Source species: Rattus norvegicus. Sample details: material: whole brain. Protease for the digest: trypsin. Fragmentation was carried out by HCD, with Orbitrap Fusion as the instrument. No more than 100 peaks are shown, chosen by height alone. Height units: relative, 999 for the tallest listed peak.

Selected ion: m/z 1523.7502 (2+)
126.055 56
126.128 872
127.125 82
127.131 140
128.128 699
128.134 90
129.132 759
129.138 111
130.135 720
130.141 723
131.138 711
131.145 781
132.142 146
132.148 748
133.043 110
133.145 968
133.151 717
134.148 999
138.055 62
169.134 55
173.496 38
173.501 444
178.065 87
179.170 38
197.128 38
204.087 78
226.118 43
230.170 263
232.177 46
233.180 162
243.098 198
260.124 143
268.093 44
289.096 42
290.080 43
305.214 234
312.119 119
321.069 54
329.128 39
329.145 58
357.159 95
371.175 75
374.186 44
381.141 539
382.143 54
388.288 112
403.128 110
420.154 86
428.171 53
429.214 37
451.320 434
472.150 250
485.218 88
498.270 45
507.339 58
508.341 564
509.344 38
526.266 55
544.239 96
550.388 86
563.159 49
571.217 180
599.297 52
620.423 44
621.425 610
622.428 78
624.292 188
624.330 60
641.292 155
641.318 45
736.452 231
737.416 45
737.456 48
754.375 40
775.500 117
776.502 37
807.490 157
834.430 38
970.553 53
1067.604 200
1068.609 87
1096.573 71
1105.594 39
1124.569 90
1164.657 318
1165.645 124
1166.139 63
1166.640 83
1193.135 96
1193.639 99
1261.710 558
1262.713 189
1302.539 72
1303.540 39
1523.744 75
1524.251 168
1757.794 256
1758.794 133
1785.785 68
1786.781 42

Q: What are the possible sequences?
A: (+42.01)-AEC(+57.02)C(+57.02)VPVC(+57.02)QRPIC(+57.02)IPPPYADLGK(+304.21)
Confidence: secure

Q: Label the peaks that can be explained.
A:
mz,ion
451.320,y1
508.341,y2
621.425,y3
736.452,y4
807.490,y5
970.553,y6
1067.604,y7
1164.657,y8
1261.710,y9
1193.135,y18++
243.098,b2
403.128,b3
563.159,b4
1302.539,b10
1785.785,b14
1757.794,a14
1523.744,precursor++
357.159,internal C(+57.02)VP
371.175,internal PIC(+57.02)
429.214,internal PPYA
485.218,internal PVC(+57.02)Q
526.266,internal PPPYA
544.239,internal PPYAD
641.292,internal PPPYAD
641.318,internal PVC(+57.02)QR
133.043,imm(C(cam))
305.214,cleaved tag
126.128,reporter ion
127.125,reporter ion
127.131,reporter ion
128.128,reporter ion
128.134,reporter ion
129.132,reporter ion
129.138,reporter ion
130.135,reporter ion
130.141,reporter ion
131.138,reporter ion
131.145,reporter ion
132.142,reporter ion
132.148,reporter ion
133.145,reporter ion
133.151,reporter ion
134.148,reporter ion
509.344,y2 iso1
622.428,y3 iso1
737.456,y4 iso1
1068.609,y7 iso1
1193.639,y18++ iso1
1262.713,y9 iso1
1303.540,b10 iso1
1524.251,precursor++ iso1
1758.794,a14 iso1
1786.781,b14 iso1

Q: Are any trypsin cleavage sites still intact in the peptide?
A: No site was missed.

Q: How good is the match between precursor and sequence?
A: The theoretical value, m/z 1523.7507, yields a relative error of -0.4 ppm.

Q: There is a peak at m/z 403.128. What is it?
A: Identity of m/z 403.128: b3 - the first 3 residues (AEC), charge 1+.

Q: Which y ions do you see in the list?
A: y1, y2, y3, y4, y5, y6, y7, y8, y9 and y18.